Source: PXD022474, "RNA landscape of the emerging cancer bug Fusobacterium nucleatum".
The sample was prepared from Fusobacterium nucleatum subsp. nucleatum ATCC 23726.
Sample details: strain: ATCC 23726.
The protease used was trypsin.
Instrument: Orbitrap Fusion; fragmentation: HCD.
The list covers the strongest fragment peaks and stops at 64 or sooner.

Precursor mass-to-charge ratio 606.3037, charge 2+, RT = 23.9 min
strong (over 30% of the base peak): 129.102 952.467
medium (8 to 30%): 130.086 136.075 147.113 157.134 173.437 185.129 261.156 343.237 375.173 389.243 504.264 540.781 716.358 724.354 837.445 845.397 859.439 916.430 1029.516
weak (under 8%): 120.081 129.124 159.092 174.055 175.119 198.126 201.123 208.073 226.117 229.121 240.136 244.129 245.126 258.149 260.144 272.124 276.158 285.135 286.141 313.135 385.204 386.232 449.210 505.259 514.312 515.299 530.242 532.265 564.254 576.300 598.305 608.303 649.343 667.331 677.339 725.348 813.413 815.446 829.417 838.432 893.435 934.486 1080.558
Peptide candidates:
1) MKDLGYDLEK: secure
Formula: C53H86N12O18S
Calculated monoisotopic mass: 1210.5904 Da
Matched intensity: 49%
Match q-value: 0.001
Organism: Fusobacterium nucleatum
Order not fixed by the main ion series: none
What each peak is: y1 147.113 | y2 276.158 | y3 389.243 | y4 504.264 | y5 667.331 | y6 724.354 | y7 837.445 | y8 952.467 | y9 1080.558 | y9(2+) 540.781 | b2 260.144 | b3 375.173 | y1-H2O 129.102 | y1-NH3 130.086 | y2-H2O 258.149 | y9-NH3(2+) 532.265 | DLG internal 286.141 | Y immonium 136.075